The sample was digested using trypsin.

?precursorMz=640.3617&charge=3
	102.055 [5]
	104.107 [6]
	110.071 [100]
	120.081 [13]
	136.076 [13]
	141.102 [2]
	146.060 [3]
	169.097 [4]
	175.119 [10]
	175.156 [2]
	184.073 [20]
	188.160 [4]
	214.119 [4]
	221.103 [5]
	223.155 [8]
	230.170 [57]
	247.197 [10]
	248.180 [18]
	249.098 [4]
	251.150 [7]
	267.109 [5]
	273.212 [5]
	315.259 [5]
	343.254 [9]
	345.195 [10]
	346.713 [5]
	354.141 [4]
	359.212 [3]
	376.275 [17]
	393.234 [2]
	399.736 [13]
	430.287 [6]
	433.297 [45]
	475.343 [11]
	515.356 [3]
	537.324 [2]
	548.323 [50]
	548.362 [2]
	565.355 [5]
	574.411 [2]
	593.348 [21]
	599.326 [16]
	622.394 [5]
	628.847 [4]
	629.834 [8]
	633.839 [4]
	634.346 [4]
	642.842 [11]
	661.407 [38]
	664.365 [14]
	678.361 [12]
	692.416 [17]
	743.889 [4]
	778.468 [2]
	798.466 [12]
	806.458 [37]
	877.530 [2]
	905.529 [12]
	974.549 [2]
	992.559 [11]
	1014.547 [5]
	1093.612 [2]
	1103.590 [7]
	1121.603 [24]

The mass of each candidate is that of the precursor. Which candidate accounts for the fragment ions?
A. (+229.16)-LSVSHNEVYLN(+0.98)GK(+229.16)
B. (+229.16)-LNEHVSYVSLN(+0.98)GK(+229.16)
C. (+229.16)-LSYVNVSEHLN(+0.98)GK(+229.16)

C fits best. b and y ions with a match: 8 for A, 7 for B and 17 for C.

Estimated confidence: 0.99
Matched peaks: 102.06 immonium E, 110.07 immonium H, 136.08 immonium Y, 214.12 internal-VN, 223.16 internal-HL-CO, 230.17 cleaved tag, 249.10 internal-EH-H2O, 251.15 internal-HL, 267.11 internal-EH, 315.26 a1, 343.25 b1, 354.14 internal-SEH, 376.28 y1, 399.74 y5++, 430.29 b2, 433.30 y2, 548.32 y3, 565.36 a3, 593.35 b3, 629.83 b9++, 661.41 y4, 692.42 b4, 743.89 b11++, 778.47 a5, 798.47 y5, 806.46 b5, 877.53 a6, 905.53 b6, 974.55 b7-H2O, 992.56 b7, 1014.55 y7, 1093.61 a8, 1103.59 b8-H2O, 1121.60 b8